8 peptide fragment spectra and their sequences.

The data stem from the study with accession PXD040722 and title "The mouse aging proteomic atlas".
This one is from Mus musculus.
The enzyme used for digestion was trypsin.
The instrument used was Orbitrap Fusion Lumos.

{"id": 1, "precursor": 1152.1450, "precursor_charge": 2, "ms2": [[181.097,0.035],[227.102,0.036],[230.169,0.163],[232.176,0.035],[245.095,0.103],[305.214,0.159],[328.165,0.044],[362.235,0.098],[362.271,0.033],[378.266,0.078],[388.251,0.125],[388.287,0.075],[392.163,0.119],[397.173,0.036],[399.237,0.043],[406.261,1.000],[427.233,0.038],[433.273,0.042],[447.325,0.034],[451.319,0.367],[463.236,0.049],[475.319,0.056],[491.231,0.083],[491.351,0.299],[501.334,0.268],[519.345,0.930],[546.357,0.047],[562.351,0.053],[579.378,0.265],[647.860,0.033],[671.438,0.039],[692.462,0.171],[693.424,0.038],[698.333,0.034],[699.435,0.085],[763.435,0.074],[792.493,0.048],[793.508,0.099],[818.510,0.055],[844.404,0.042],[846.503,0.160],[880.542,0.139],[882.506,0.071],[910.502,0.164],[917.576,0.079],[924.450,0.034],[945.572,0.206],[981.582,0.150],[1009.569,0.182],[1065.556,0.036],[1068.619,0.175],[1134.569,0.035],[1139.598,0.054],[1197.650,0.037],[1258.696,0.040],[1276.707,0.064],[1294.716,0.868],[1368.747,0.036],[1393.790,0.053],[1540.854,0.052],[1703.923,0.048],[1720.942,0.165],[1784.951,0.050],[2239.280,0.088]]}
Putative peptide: [+304.2071]-TIPM[+15.9949]FVPESTSTLQK[+304.2071]
Reliability: 0.99
Modified residues: a TMTpro tag on the N-terminus, oxidation on M4 and a TMTpro tag on K15 | Error: +0.6 ppm | Intensity explained: 80% | Cleavages seen: 12 of 14 | Protein's organism: Mus musculus
Fragment assignments:
- int(PE), 227.10
- int(PM[+15.9949]), 245.10
- whole tag, 305.21
- a1, 378.27
- int(PM[+15.9949]F), 392.16
- b1, 406.26
- y1, 451.32
- int(PM[+15.9949]FV), 491.23
- a2, 491.35
- b2-H2O, 501.33
- b2, 519.35
- y2-NH3, 562.35
- y2, 579.38
- y9++, 647.86
- y3, 692.46
- b4-CH4SO, 699.44
- b4, 763.44
- y4, 793.51
- b5-CH4SO, 846.50
- y5, 880.54
- a5, 882.51
- b5, 910.50
- b6-CH4SO, 945.57
- y6, 981.58
- b6, 1009.57
- y7, 1068.62
- b9-CH4SO, 1258.70
- y9-H2O, 1276.71
- y9, 1294.72
- y10, 1393.79
- y11, 1540.85
- y13-CH4SO, 1720.94
- y13, 1784.95

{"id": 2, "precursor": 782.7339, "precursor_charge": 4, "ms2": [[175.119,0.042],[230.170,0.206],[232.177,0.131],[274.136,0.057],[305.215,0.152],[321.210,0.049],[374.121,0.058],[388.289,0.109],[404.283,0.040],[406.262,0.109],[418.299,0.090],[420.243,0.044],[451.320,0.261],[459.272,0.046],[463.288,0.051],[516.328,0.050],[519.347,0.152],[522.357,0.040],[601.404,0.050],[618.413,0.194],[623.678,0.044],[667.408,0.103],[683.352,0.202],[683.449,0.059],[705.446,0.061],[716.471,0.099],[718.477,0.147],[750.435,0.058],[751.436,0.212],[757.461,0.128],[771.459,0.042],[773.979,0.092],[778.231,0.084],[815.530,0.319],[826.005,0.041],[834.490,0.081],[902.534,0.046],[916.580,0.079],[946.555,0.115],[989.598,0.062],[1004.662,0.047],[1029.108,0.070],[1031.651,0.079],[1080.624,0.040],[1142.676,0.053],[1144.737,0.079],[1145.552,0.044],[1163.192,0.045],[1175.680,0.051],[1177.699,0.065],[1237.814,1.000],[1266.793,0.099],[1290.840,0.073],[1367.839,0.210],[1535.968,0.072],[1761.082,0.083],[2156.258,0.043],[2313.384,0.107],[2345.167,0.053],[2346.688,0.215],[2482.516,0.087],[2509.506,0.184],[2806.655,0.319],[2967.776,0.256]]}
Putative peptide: [+304.2071]-TLVSEK[+304.2071]TPVSEK[+304.2071]TPVPAK[+304.2071]
Reliability: 0.99
Modified residues: a TMTpro tag on the N-terminus, a TMTpro tag on K6, a TMTpro tag on K12 and a TMTpro tag on K18 | Error: +1.7 ppm | Intensity explained: 35% | Cleavages seen: 14 of 17 | Protein's organism: Mus musculus
Fragment assignments:
- whole tag, 305.22
- b1, 406.26
- y1, 451.32
- b2, 519.35
- y2, 522.36
- b3, 618.41
- b4, 705.45
- y4, 718.48
- int(SEK[+304.2071]T), 750.44
- parent-H2O++++, 778.23
- y5, 815.53
- b10++, 826.01
- b5, 834.49
- y6, 916.58
- int(PVSEK[+304.2071]T), 946.56
- b6, 1266.79
- b7, 1367.84
- y11, 1761.08
- b13, 2313.38
- b15, 2509.51

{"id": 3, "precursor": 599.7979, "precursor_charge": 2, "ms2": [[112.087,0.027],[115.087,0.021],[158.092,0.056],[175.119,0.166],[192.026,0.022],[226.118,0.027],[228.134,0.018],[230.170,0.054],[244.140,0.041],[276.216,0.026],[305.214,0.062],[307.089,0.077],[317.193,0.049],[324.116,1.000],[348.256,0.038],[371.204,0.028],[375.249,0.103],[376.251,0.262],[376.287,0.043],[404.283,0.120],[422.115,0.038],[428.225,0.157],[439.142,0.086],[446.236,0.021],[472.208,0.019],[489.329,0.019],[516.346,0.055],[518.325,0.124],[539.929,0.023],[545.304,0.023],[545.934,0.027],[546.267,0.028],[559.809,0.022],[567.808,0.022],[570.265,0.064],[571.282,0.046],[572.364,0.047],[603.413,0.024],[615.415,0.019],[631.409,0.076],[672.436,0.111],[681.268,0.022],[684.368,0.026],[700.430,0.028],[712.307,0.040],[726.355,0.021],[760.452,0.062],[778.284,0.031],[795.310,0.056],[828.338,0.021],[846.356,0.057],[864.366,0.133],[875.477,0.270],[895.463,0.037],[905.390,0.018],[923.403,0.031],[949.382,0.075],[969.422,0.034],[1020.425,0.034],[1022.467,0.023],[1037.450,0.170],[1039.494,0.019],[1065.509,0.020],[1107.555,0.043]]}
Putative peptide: [+304.2071]-VNLEDC[+45.9877]R
Reliability: 0.90
Protein's organism: Mus musculus
Fragment assignments:
- imm R-NH3, 112.09
- y1-NH3, 158.09
- y1, 175.12
- int(NL), 228.13
- whole tag, 305.21
- y2-NH3, 307.09
- y2, 324.12
- a1, 376.29
- b1, 404.28
- y3-NH3, 422.12
- y3, 439.14
- b2, 518.33
- a3, 603.41
- b3, 631.41
- y5, 681.27
- b4, 760.45
- y6-NH3, 778.28
- y6, 795.31
- b5, 875.48

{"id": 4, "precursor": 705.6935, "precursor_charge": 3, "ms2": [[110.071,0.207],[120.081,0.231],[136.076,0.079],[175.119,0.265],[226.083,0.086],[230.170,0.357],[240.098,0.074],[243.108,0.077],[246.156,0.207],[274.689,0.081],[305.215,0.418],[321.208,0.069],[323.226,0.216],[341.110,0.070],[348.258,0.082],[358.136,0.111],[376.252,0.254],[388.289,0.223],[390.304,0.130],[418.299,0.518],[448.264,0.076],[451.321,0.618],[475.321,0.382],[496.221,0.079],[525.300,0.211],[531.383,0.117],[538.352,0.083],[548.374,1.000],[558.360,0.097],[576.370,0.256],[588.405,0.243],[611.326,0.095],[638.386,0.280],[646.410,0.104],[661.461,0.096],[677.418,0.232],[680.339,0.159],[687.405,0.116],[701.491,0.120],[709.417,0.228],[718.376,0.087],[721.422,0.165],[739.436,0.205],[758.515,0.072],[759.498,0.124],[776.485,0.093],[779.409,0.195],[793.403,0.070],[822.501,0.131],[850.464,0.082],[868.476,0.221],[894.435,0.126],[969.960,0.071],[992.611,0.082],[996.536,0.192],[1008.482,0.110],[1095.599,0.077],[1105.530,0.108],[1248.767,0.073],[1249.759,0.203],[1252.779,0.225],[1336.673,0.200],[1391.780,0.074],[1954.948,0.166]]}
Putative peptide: [+304.2071]-RVTC[+45.9877]ISPNDVSFAEAR
Reliability: 0.90
Protein's organism: Mus musculus
Fragment assignments:
- imm F, 120.08
- y1, 175.12
- y2, 246.16
- whole tag, 305.22
- b8++, 611.33
- y6, 680.34
- b10++, 718.38
- y7, 779.41
- b4-NH3, 793.40
- y8, 894.44
- y9, 1008.48
- y10, 1105.53
- b9, 1336.67

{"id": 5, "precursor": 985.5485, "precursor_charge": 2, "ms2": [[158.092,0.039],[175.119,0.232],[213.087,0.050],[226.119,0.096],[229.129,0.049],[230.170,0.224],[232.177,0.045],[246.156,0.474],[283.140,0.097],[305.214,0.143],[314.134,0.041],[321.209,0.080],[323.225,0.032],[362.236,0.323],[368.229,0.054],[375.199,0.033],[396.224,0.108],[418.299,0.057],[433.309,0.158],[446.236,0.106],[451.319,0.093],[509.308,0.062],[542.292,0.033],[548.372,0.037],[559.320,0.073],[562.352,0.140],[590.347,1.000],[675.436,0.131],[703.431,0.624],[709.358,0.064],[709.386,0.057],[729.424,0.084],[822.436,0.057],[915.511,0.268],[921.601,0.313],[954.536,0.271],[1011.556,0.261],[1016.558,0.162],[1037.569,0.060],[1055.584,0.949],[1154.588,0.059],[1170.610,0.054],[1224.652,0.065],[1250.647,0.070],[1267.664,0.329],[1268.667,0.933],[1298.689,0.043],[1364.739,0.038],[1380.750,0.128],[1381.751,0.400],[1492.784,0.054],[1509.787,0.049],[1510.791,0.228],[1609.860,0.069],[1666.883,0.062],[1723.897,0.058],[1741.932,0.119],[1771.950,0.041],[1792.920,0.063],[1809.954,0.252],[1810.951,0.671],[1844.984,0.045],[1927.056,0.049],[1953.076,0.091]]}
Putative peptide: [+304.2071]-GVELPDTPQGLIAEAR
Reliability: 0.99
Modified residues: a TMTpro tag on the N-terminus | Error: +1.0 ppm | Intensity explained: 59% | Cleavages seen: 14 of 15 | Protein's organism: Mus musculus
Fragment assignments:
- y1-NH3, 158.09
- y1, 175.12
- int(PD), 213.09
- int(PQ), 226.12
- y2-NH3, 229.13
- y2, 246.16
- int(PQG), 283.14
- whole tag, 305.21
- int(PDT), 314.13
- b1, 362.24
- y3, 375.20
- int(PQGL), 396.22
- a2, 433.31
- y4, 446.24
- int(PQGLI), 509.31
- y5-NH3, 542.29
- y5, 559.32
- a3, 562.35
- b3, 590.35
- a4, 675.44
- b4, 703.43
- y7, 729.42
- b6, 915.51
- y9, 954.54
- b7, 1016.56
- y10-H2O, 1037.57
- y10, 1055.58
- y11, 1170.61
- b9-NH3, 1224.65
- y12-NH3, 1250.65
- y12, 1267.66
- b10, 1298.69
- y13, 1380.75
- y14, 1509.79

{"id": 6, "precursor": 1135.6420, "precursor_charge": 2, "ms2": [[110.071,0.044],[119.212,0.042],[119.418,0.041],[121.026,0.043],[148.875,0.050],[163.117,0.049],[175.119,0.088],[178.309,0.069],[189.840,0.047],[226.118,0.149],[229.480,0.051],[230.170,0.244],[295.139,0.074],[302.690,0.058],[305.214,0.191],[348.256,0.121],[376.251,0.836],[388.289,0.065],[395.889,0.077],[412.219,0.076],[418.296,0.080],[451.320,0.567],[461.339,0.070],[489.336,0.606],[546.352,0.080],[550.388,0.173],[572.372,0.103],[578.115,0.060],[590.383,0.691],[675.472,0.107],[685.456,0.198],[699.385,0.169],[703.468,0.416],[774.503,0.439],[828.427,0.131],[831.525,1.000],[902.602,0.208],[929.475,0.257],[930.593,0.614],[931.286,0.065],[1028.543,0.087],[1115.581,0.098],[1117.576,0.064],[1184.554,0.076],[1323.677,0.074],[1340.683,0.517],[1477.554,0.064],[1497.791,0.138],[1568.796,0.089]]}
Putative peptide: [+304.2071]-AITIAGVPQSVTEC[+45.9877]VK[+304.2071]
Reliability: 0.90
Protein's organism: Mus musculus
Fragment assignments:
- int(PQ), 226.12
- whole tag, 305.21
- a1, 348.26
- b1, 376.25
- int(VPQS), 412.22
- y1, 451.32
- a2, 461.34
- b2, 489.34
- y2, 550.39
- b3-H2O, 572.37
- b3, 590.38
- a4, 675.47
- b4-H2O, 685.46
- y3, 699.39
- b4, 703.47
- b5, 774.50
- y4, 828.43
- b6, 831.53
- a7, 902.60
- y5, 929.48
- b7, 930.59
- y6, 1028.54
- y7, 1115.58
- y9, 1340.68

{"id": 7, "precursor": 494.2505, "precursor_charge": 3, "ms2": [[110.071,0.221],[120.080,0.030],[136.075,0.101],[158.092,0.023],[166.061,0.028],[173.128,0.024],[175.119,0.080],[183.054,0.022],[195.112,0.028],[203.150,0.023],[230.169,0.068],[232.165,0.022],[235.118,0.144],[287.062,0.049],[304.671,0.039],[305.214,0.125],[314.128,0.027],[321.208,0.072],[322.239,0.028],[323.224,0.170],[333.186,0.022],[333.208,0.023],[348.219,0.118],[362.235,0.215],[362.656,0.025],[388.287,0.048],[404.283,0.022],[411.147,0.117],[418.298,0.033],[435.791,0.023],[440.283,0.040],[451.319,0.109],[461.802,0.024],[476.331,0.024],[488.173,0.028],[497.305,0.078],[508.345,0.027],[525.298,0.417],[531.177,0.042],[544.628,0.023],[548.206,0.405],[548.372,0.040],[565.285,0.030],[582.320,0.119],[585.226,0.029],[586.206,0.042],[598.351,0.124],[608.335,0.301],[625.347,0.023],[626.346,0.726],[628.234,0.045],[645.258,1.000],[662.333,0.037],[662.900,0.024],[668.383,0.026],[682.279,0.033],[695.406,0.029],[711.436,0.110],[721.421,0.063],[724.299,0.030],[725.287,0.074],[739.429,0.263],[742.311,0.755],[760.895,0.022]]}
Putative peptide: [+304.2071]-GYTLPPHC[+45.9877]SR
Reliability: 0.90
Protein's organism: Mus musculus
Fragment assignments:
- imm H, 110.07
- imm Y, 136.08
- y1-NH3, 158.09
- y1, 175.12
- int(PP), 195.11
- int(PH), 235.12
- int(HC[+45.9877]), 287.06
- whole tag, 305.21
- y5-H2O++, 314.13
- b1, 362.24
- y6-H2O++, 362.66
- y3, 411.15
- a2, 497.31
- b2, 525.30
- y4-NH3, 531.18
- y4, 548.21
- a3, 598.35
- b3-H2O, 608.34
- b3, 626.35
- y5-NH3, 628.23
- y5, 645.26
- a4, 711.44
- b4-H2O, 721.42
- y6-H2O, 724.30
- y6-NH3, 725.29
- b4, 739.43
- y6, 742.31

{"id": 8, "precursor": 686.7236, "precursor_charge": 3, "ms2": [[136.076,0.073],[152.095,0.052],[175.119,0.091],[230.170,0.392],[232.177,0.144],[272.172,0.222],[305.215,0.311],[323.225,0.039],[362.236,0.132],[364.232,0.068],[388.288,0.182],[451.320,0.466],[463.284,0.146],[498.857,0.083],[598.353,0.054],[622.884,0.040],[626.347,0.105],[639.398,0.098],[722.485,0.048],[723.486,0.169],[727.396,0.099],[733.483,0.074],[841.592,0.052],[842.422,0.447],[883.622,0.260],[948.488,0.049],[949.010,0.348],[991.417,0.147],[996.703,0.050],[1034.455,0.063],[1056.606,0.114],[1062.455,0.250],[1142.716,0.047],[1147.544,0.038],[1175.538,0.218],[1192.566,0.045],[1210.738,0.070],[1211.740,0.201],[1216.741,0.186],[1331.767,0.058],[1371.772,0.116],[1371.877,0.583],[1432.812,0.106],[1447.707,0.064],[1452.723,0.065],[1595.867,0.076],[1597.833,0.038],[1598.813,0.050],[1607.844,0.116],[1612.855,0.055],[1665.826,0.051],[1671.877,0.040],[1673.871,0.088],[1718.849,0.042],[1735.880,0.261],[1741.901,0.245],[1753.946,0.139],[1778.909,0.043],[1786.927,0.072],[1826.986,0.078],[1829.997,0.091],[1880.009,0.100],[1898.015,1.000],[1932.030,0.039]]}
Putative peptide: [+304.2071]-GTYTDC[+45.9877]AIK[+304.2071]K[+304.2071]
Reliability: 0.90
Protein's organism: Mus musculus
Fragment assignments:
- imm Y, 136.08
- whole tag, 305.22
- b1, 362.24
- y1, 451.32
- b2, 463.28
- y3++, 498.86
- a3, 598.35
- b3, 626.35
- b4, 727.40
- b5, 842.42
- y2, 883.62
- b6, 991.42
- y3, 996.70
- a7, 1034.46
- b7, 1062.46
- a8, 1147.54
- b8, 1175.54
- y5, 1216.74
- y6, 1331.77
- y7, 1432.81
- y8, 1595.87
- b9, 1607.84